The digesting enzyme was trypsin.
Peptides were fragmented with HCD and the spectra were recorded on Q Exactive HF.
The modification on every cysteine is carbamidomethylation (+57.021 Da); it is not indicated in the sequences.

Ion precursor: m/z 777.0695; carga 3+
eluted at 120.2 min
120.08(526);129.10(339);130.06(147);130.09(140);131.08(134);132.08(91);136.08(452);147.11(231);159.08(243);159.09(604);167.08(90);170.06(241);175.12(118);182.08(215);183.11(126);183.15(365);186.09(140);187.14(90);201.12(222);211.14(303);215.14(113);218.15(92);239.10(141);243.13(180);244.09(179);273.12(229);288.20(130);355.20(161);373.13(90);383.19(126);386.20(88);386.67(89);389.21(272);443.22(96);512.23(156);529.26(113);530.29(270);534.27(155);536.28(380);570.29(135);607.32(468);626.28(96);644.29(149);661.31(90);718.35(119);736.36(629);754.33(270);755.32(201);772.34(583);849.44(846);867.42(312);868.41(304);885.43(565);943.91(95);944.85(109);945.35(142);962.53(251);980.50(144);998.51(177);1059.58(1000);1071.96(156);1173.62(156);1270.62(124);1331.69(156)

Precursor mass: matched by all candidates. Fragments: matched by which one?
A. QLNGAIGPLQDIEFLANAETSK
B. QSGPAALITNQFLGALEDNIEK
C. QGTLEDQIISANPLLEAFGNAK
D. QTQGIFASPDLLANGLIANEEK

C

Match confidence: 99%
Marked peaks: 1059.58 y10, 849.44 y8, 736.36 y7, 772.34 b7, 885.43 b8, 120.08 immonium F, 607.32 y6, 536.28 y5, 183.15 PL-CO internal, 129.10 y1-H2O, 867.42 b8-H2O, 868.41 b8-NH3, 211.14 PL internal, 389.21 y4, 530.29 y10^2, 754.33 b7-H2O, 962.53 y9, 159.08 GT internal, 147.11 y1, 273.12 SAN internal, 201.12 y2-NH3, 755.32 b7-NH3, 243.13 LE internal, 244.09 DQ internal, 998.51 b9, 1173.62 y11, 1331.69 y13, 512.23 b5-NH3, 644.29 b6, 980.50 b9-H2O, 130.09 y1-NH3, 186.09 b2, 131.08 GT-CO internal, 383.19 b4-NH3, 1270.62 b12, 718.35 y7-H2O, 215.14 TL internal, 529.26 b5, 626.28 b6-H2O, 218.15 y2, 187.14 TL-CO internal, 386.20 ISAN internal